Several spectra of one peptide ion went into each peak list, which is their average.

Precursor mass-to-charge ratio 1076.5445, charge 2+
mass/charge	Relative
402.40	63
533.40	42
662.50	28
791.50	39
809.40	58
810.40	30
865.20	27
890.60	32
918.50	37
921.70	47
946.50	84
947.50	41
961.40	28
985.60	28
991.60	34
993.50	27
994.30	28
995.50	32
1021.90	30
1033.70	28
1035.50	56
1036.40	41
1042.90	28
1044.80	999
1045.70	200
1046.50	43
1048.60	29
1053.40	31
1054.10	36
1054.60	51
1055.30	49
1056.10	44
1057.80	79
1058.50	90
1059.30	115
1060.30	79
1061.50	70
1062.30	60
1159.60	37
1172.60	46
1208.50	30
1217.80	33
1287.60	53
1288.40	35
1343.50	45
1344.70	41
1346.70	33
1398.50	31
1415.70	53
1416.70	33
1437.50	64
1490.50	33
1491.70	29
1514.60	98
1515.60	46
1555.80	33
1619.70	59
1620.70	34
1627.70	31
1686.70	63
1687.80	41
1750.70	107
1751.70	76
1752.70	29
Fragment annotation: {"y9": 1059.30, "b14": 1750.70, "y13": 1514.60, "y8": 946.50, "y9 M+1": 1060.30, "b14 M+1": 1751.70, "y4": 402.40, "b13": 1619.70, "y7": 809.40, "y12": 1415.70, "y11": 1287.60, "y16++": 921.70, "y13 M+1": 1515.60, "y10": 1172.60, "b11": 1343.50, "y5": 533.40, "y8 M+1": 947.50, "b11 M+1": 1344.70, "y7-H2O": 791.50, "y11 M+1": 1288.40, "b13 M+1": 1620.70, "y12 M+1": 1416.70, "y14": 1627.70, "y7 M+1": 810.40}
Plausible peptides:
- YM(+15.99)LTIVQDILHFEMPASK | very strong
PTMs: oxidation on M2 | Theoretical neutral mass: 2151.0744 Da | Explained intensity: 33% | Bonds covered: 11 of 17 | Protein: Microsomal triglyceride transfer protein large subunit (Mttp, D4A1W8) | Taxon: Rattus norvegicus | Order not shown by the fragments: Y1-M2, L3-T4, F12-E13, P15-K18

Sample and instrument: The sample was sourced from Rattus norvegicus. For these spectra the fragmentation method was CID. The fragment scans are low resolution (about ±0.5 m/z).